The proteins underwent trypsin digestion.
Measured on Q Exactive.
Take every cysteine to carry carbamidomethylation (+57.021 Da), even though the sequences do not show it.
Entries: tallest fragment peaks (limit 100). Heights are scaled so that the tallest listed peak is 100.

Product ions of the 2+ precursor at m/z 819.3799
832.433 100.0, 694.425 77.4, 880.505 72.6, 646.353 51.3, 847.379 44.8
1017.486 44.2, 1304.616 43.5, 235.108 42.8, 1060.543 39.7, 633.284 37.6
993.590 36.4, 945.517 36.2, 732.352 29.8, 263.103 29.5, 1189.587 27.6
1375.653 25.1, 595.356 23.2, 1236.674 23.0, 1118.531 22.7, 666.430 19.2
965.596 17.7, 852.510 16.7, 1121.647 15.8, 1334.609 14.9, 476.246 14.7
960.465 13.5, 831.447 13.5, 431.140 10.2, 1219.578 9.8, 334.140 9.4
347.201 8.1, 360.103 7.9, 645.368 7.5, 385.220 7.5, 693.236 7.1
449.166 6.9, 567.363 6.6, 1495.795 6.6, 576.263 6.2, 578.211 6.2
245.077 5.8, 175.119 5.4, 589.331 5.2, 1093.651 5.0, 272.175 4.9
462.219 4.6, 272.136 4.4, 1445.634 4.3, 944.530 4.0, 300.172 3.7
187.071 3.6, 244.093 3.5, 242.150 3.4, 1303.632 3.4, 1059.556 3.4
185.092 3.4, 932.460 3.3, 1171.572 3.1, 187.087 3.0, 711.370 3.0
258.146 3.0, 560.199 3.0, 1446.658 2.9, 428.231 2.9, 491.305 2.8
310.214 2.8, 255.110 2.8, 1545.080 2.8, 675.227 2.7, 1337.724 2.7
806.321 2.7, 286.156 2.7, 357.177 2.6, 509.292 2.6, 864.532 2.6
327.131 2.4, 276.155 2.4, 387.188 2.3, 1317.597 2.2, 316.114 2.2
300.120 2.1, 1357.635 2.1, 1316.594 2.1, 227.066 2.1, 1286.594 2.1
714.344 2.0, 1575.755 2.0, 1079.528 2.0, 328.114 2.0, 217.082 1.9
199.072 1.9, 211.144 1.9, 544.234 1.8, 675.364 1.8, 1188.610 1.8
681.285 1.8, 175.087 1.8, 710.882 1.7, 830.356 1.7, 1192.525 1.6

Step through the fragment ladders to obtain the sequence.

The precursor ion (m/z 819.3799, charge 2+) has a neutral mass of 1636.745 Da.

The y series goes from the C-terminus, and its starting value is water plus a proton (19.018):
y1 175.119: +156.101 = R
y3 347.201: +172.082 = a gap, perhaps A + T
y4 476.246: +129.045 = a gap consistent with E
y5 589.331: +113.085 = L/I
y6 646.353: +57.022 = G
y7 832.433: +186.080 = W
y8 945.517: +113.084 = L/I
y9 1060.543: +115.026 = D
y10 1189.587: +129.044 = E
y11 1304.616: +115.029 = D
y12 1375.653: +71.037 = A
From the end of the y ladder to the whole peptide (MH+): 262.10 = a gap, perhaps D + F, or M + M

Beginning at a proton (1.007), read the b ions from the N-terminus:
b2 263.103: +262.096 = a gap, perhaps D + F, or M + M
b3 334.140: +71.037 = A
b4 449.166: +115.026 = D
b5 578.211: +129.045 = E
b6 693.236: +115.025 = D
b7 806.321: +113.085 = L/I

From these steps alone: [gap 262.096]ADEDLWGL[gap 129.045][gap 172.082]R. Any L could be I.

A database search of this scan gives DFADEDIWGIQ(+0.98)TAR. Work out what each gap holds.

DF accounts for the 262.096 gap (calc. 262.095).
Q(+0.98) accounts for the 129.045 gap (calc. 129.043).
TA accounts for the 172.082 gap (calc. 172.085).
Total: 1636.737 Da calculated, 1636.745 Da from the precursor.

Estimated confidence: confident, 99%
Identified fragments:
mz,ion
175.119,y1
235.108,a2
263.103,b2
316.114,ADE internal
334.140,b3
347.201,y3
360.103,DED internal
431.140,ADED internal
449.166,b4
476.246,y4
560.199,b5-H2O
578.211,b5
589.331,y5
646.353,y6
675.227,b6-H2O
693.236,b6
806.321,b7
832.433,y7
945.517,y8
1060.543,y9
1171.572,y10-H2O
1189.587,y10
1286.594,y11-H2O
1304.616,y11
1357.635,y12-H2O
1375.653,y12
1445.634,b13-H2O